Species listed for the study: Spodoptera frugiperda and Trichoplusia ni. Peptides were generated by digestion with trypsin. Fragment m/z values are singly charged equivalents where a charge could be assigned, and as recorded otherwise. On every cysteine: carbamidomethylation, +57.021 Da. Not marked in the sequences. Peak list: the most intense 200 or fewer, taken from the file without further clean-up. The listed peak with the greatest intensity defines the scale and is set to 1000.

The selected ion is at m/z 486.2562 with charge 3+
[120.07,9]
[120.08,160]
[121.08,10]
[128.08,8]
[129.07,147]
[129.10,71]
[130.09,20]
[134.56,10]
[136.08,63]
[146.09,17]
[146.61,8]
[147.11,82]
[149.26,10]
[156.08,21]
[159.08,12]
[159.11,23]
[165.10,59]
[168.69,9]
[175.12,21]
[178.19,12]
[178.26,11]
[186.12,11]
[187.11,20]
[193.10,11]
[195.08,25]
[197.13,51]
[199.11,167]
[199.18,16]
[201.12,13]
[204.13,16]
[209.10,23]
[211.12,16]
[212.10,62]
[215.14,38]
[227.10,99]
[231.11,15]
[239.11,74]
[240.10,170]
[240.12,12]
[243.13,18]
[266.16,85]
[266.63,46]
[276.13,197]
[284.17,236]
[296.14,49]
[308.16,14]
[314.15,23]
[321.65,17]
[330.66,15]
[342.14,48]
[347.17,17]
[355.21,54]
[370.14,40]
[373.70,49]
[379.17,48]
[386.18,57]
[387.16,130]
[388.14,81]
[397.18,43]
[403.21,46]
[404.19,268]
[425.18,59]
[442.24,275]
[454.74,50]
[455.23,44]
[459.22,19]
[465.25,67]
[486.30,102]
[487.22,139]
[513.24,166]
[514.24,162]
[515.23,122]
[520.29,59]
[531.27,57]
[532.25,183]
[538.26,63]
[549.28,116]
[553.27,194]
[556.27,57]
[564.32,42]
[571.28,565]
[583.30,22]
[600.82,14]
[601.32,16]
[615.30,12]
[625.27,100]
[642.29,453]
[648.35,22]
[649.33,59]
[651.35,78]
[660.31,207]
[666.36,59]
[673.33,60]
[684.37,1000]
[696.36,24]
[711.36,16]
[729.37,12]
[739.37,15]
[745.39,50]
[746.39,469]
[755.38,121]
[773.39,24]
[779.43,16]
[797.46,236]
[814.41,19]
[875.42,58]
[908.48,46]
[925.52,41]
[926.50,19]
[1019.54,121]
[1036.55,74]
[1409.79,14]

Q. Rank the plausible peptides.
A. QQFQQILESAHK - 99%

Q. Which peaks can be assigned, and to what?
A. 147.11 y1+; 284.17 y2+; 355.21 y3+; 442.24 y4+; 571.28 y5+; 684.37 y6+; 797.46 y7+; 925.52 y8+; 600.82 y10++; 404.19 b3+; 532.25 b4+; 660.31 b5+; 773.39 b6+; 129.10 y1-H2O+; 130.09 y1-NH3+; 266.16 y2-H2O+; 553.27 y5-H2O+; 666.36 y6-H2O+; 779.43 y7-H2O+; 908.48 y8-NH3+; 454.74 y8-NH3++; 1036.55 y9-NH3+; 239.11 b2-H2O+; 240.10 b2-NH3+; 386.18 b3-H2O+; 387.16 b3-NH3+; 515.23 b4-NH3+; 642.29 b5-H2O+; 755.38 b6-H2O+; 159.08 int SA; 209.10 int AH; 215.14 int LE-CO; 243.13 int LE; 276.13 int QF; 296.14 int SAH; 425.18 int ESAH; 120.08 imm(F); 121.08 imm(F) 13C

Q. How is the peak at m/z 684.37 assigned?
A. At m/z 684.37: y6+, corresponding to the last 6 residues (LESAHK), charge 1+.

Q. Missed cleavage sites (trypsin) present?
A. Zero.

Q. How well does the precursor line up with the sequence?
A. The deviation from the calculated m/z of 486.2563 is -0.2 ppm.